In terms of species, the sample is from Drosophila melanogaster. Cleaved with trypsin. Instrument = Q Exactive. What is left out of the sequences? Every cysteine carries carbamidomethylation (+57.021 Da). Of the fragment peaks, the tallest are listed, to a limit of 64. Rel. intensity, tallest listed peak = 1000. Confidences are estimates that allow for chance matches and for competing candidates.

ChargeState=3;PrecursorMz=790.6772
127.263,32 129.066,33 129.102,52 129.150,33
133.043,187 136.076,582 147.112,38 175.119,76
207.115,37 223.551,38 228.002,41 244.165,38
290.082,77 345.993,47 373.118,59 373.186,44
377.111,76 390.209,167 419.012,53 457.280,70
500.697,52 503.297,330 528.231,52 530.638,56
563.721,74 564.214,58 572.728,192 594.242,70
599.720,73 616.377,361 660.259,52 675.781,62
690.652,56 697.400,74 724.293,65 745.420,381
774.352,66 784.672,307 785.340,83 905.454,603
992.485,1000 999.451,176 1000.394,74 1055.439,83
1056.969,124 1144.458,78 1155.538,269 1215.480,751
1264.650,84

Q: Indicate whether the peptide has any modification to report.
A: None.

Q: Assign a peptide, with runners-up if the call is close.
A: CPDMRPQDSGAYSCEIINTR
Estimated confidence: 99%
Other candidates: none

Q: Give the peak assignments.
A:
992.49  y8
1215.48  b11
905.45  y7
136.08  Y immonium
745.42  y6
616.38  y5
503.30  y4
784.67  precursor-H2O³⁺
1155.54  y9
572.73  b10²⁺
133.04  a1
999.45  y17²⁺
390.21  y3
1056.97  y18²⁺
1144.46  b10
290.08  internal CE
377.11  internal SCE
175.12  y1
563.72  b10-H2O²⁺
1000.39  b8
724.29  b13-H2O²⁺
373.12  b3
564.21  b10-NH3²⁺
660.26  b5
500.70  b8²⁺
373.19  y3-NH3
129.07  internal GA

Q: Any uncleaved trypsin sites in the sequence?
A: None present.

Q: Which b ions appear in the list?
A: b3, b5, b8, b10 and b11.

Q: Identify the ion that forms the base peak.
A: Peak m/z 992.485 -> y8: the last 8 residues (SCEIINTR), charge 1+.